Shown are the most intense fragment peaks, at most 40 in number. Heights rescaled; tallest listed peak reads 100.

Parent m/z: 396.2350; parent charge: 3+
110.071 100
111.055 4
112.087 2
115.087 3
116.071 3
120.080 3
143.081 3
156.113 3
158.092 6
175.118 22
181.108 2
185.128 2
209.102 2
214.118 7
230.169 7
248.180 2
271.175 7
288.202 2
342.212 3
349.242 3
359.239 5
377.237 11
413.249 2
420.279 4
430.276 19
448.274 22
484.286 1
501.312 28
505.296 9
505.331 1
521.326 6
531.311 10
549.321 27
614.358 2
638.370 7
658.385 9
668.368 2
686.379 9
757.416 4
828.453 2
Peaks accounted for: 175.118 -> y(1), 288.202 -> y(2), 359.239 -> y(3), 430.276 -> y(4), 501.312 -> y(5), 638.370 -> y(6), 377.237 -> b(1), 448.274 -> b(2), 549.321 -> b(3), 686.379 -> b(4), 757.416 -> b(5), 828.453 -> b(6), 158.092 -> y(1)-NH3, 271.175 -> y(2)-NH3, 342.212 -> y(3)-NH3, 413.249 -> y(4)-NH3, 484.286 -> y(5)-NH3, 531.311 -> b(3)-H2O, 668.368 -> b(4)-H2O, 349.242 -> a(1), 420.279 -> a(2), 521.326 -> a(3), 658.385 -> a(4), 115.087 -> internal AA-CO, 143.081 -> internal AA, 181.108 -> internal HA-CO, 185.128 -> internal AL, 209.102 -> internal HA, 214.118 -> internal AAA, 110.071 -> Imm-H, 112.087 -> Imm-R-NH3, 120.080 -> Imm-F, 230.169 -> whole tag
Assignment: [TMT6plex]-FATHAAALR
Posterior probability: 0.99
PTMs: a TMT 6/10/11-plex tag on the N-terminus; Molecular formula: C51[13C]4H88N15[15N]O13; Precursor error: +0.9 ppm; Share of listed intensity explained: 94%; Source protein: RRM domain-containing protein (NEMVEDRAFT_v1g112507, A7SBS2); Observed mass: 1185.683 Da

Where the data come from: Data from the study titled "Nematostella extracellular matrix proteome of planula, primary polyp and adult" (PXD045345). Species: Nematostella vectensis. Experimental condition: material: decellularized mesoglea (extracellular matrix). The sample was digested using trypsin. Instrument = Q Exactive.